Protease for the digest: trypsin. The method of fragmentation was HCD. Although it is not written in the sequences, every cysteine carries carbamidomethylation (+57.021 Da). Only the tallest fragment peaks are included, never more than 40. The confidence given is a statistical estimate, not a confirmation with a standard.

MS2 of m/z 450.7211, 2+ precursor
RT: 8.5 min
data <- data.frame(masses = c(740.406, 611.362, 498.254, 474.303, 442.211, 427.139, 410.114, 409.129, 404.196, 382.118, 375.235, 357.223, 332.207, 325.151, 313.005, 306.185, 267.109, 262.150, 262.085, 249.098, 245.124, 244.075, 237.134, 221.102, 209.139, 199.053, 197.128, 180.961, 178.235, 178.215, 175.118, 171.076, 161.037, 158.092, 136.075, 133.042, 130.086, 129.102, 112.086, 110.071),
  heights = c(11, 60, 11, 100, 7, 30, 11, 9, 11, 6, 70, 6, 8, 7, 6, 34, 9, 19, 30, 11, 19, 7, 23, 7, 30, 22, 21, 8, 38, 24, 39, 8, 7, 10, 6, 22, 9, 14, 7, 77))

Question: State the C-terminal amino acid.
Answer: Arginine, i.e. R.

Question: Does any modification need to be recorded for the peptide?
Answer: None to report.

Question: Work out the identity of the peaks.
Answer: y1 +R = 175.12, y2 +S = 262.15, y3 +L = 375.24, y4 +V = 474.30, y5 +H = 611.36, y5²⁺ = 306.19, y6 +E = 740.41, b3 +CEH = 427.14, y1-NH3 = 158.09, y2-NH3 = 245.12, y3-H2O = 357.22, b3-H2O = 409.13, a1 = 133.04, a2 = 262.09, p-NH3²⁺ = 442.21, internal HV-CO = 209.14, internal HV = 237.13, internal EH-H2O = 249.10, internal EH = 267.11, imm. H = 110.07, imm. R-NH3 = 112.09

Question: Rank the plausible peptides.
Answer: CEHVLSR
Chance of being right: 0.99

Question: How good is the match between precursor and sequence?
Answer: The mass error is -0.8 ppm, as the calculated m/z is 450.7214.